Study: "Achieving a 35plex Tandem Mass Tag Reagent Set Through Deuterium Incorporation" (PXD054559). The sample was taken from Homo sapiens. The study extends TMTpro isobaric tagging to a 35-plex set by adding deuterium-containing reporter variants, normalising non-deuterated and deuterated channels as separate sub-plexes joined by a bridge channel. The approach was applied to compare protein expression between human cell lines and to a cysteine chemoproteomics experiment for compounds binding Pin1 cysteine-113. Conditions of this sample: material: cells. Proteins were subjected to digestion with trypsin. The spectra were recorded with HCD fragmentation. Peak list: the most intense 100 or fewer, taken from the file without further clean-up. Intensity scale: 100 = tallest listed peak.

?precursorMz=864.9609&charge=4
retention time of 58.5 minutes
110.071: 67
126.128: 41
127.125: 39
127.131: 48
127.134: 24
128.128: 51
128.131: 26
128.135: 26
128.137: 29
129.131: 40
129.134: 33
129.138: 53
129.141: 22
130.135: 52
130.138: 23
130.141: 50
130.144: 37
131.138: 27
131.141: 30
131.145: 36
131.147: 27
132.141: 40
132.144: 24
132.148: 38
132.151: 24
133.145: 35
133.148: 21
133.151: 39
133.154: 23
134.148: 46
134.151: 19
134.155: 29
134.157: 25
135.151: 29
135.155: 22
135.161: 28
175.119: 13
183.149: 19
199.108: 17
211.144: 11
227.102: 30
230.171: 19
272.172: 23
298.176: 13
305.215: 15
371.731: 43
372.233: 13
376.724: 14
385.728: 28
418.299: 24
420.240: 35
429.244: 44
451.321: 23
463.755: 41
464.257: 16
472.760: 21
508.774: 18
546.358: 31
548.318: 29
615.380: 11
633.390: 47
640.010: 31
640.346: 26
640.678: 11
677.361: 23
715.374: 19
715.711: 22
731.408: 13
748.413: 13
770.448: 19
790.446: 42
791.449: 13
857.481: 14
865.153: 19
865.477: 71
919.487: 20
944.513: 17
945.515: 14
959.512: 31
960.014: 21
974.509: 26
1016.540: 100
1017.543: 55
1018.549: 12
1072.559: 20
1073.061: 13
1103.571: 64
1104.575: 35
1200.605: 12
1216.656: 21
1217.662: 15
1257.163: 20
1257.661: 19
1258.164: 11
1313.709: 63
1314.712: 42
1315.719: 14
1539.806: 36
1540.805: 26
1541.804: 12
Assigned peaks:
m/z 175.12: y1
m/z 272.17: y2
m/z 548.32: y4
m/z 677.36: y5
m/z 790.45: y6
m/z 919.49: y7
m/z 1016.54: y8
m/z 508.77: y8²⁺
m/z 1103.57: y9
m/z 1216.66: y10
m/z 1313.71: y11
m/z 1539.81: y13
m/z 1257.16: y19²⁺
m/z 418.30: b1
m/z 546.36: b2
m/z 633.39: b3
m/z 770.45: b4
m/z 385.73: b4²⁺
m/z 857.48: b5
m/z 429.24: b5²⁺
m/z 944.51: b6
m/z 472.76: b6²⁺
m/z 959.51: b12²⁺
m/z 640.01: b12³⁺
m/z 1072.56: b14²⁺
m/z 715.37: b14³⁺
m/z 615.38: b3-H2O
m/z 376.72: b4-H2O²⁺
m/z 420.24: b5-H2O²⁺
m/z 463.76: b6-H2O²⁺
m/z 183.15: internal PL-CO
m/z 199.11: internal PE-CO
m/z 211.14: internal PL
m/z 227.10: internal PE
m/z 298.18: internal PLS
m/z 748.41: internal EGK[+304.2071]E
m/z 974.51: internal PEGK[+304.2071]EE
m/z 110.07: immonium H
m/z 305.22: cleaved tag
m/z 126.13: tag reporter
m/z 127.13: tag reporter
m/z 127.13: tag reporter
m/z 127.13: tag reporter
m/z 128.13: tag reporter
m/z 128.13: tag reporter
m/z 128.14: tag reporter
m/z 128.14: tag reporter
m/z 129.13: tag reporter
m/z 129.13: tag reporter
m/z 129.14: tag reporter
m/z 129.14: tag reporter
m/z 130.14: tag reporter
m/z 130.14: tag reporter
m/z 130.14: tag reporter
m/z 130.14: tag reporter
m/z 131.14: tag reporter
m/z 131.14: tag reporter
m/z 131.15: tag reporter
m/z 131.15: tag reporter
m/z 132.14: tag reporter
m/z 132.14: tag reporter
m/z 132.15: tag reporter
m/z 132.15: tag reporter
m/z 133.15: tag reporter
m/z 133.15: tag reporter
m/z 133.15: tag reporter
m/z 133.15: tag reporter
m/z 134.15: tag reporter
m/z 134.15: tag reporter
m/z 134.16: tag reporter
m/z 134.16: tag reporter
m/z 135.15: tag reporter
m/z 135.16: tag reporter
m/z 135.16: tag reporter
m/z 464.26: b6-H2O²⁺ isotope
m/z 640.35: b12³⁺ isotope
m/z 640.68: b12³⁺ 2nd isotope
m/z 715.71: b14³⁺ isotope
m/z 791.45: y6 isotope
m/z 945.52: b6 isotope
m/z 960.01: b12²⁺ isotope
m/z 1017.54: y8 isotope
m/z 1018.55: y8 2nd isotope
m/z 1073.06: b14²⁺ isotope
m/z 1104.58: y9 isotope
m/z 1217.66: y10 isotope
m/z 1257.66: y19²⁺ isotope
m/z 1258.16: y19²⁺ 2nd isotope
m/z 1314.71: y11 isotope
m/z 1315.72: y11 2nd isotope
m/z 1540.81: y13 isotope
m/z 1541.80: y13 2nd isotope
Peptide candidates:
- [+304.2071]-LQSHSSPEGK[+304.2071]EEPEPLSPELEYIPR, 0.99
Modifications: a TMTpro tag on the N-terminus and a TMTpro tag on K10 | Molecular formula: C141[13C]14H244N34[15N]4O50 | Calculated mass: 3455.8070 Da | Precursor error: +2.2 ppm | Intensity explained: 93% | Cleavages seen: 17 of 24 | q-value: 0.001 | Species: Homo sapiens | Neutral mass: 3455.814 Da | Peptide ends: one end was not made by the enzyme | Order not shown by the fragments: P7-E12, P13-E14, Y22-I23